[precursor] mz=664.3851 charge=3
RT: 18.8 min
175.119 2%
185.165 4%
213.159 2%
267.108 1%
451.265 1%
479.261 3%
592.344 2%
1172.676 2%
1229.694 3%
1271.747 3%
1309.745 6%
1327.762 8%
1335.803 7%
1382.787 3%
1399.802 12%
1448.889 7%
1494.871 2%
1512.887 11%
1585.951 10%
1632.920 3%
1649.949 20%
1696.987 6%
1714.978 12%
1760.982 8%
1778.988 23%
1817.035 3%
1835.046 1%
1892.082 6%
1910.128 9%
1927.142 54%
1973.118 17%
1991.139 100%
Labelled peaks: 175.119 [y1] | 1172.676 [y9] | 1271.747 [y10] | 1399.802 [y11] | 1512.887 [y12] | 1649.949 [y13] | 1778.988 [y14] | 1892.082 [y15] | 213.159 [b2] | 479.261 [b4] | 592.344 [b5] | 1229.694 [b11] | 1817.035 [b15] | 1335.803 [y11-CH4SO] | 1382.787 [y11-NH3] | 1448.889 [y12-CH4SO] | 1585.951 [y13-CH4SO] | 1632.920 [y13-NH3] | 1760.982 [y14-H2O] | 185.165 [a2] | 451.265 [a4] | 1991.139 [p]
ID: VIEHIQVNKAPKM(ox)RRR
Certainty: 99%
Molecular formula: C85H151N31O22S
Share of listed intensity explained: 67%
Protein match: Large ribosomal subunit protein uL22 (RPL17, P18621)
Location: 113-128
Protein's organism: Homo sapiens
Neutral mass: 1990.133 Da
Order not shown by the fragments: N8-P11, K12-R15

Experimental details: Source species: Homo sapiens. The peptides were not produced by a protease digestion step. Note that the instrument was Q Exactive.